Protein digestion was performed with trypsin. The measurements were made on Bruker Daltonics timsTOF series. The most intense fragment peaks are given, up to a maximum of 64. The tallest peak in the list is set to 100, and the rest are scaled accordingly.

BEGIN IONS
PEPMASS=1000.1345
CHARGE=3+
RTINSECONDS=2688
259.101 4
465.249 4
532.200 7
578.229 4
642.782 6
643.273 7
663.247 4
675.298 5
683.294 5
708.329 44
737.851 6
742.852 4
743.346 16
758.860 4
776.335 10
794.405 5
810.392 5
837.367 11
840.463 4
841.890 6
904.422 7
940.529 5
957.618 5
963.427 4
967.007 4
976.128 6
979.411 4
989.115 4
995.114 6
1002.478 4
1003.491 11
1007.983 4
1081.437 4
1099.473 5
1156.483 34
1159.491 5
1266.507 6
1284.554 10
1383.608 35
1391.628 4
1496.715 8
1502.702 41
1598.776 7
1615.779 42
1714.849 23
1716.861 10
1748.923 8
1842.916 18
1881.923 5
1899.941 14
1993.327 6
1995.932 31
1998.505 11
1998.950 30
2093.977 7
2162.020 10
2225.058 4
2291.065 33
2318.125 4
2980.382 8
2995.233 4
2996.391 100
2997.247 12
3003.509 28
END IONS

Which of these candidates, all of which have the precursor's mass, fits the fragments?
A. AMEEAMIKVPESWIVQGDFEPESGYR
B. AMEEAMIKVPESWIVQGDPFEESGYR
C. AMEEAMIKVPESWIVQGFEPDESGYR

Result: A, AMEEAMIKVPESWIVQGDFEPESGYR. Matched b and y ions: 23 for A, 19 for B and 18 for C.

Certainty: 0.99
Annotation: 532.200 is b5 | 642.782 is y11(2+) | 663.247 is b6 | 683.294 is y12-18(2+) | 708.329 is y6 | 742.852 is b13-18(2+) | 743.346 is b13-17(2+) | 776.335 is b7 | 837.367 is y7 | 841.890 is y14(2+) | 904.422 is b8 | 1003.491 is b9 | 1007.983 is b18(2+) | 1099.473 is y9 | 1156.483 is y10 | 1284.554 is y11 | 1383.608 is y12 | 1496.715 is y13 | 1502.702 is b13 | 1598.776 is b14-17 | 1615.779 is b14 | 1714.849 is b15 | 1842.916 is b16 | 1881.923 is b17-18 | 1899.941 is b17 | 1995.932 is y17 | 2162.020 is b19 | 2291.065 is b20 | 2318.125 is y20-18